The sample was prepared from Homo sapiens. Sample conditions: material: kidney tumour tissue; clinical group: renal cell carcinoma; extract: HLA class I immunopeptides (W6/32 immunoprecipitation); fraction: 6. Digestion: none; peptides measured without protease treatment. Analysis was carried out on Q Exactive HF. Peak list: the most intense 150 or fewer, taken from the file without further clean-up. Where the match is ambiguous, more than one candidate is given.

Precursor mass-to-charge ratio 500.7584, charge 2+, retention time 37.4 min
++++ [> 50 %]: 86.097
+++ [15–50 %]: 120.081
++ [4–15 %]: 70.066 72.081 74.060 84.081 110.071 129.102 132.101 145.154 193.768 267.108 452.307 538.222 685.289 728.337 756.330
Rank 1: HEVGDFAIL (confidence 0.99)
Mods: none | Chemical formula: C46H69N11O14 | Calculated mass: 999.5025 Da | Error: -0.3 ppm | Matched intensity: 77% | Bonds covered: 5 of 8 | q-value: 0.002
Ions assigned:
- V immonium, 72.081
- L/I immonium, 86.097
- H immonium, 110.071
- F immonium, 120.081
- y1, 132.101
- b2, 267.108
- b5, 538.222
- b6, 685.289
- a7, 728.337
- b7, 756.330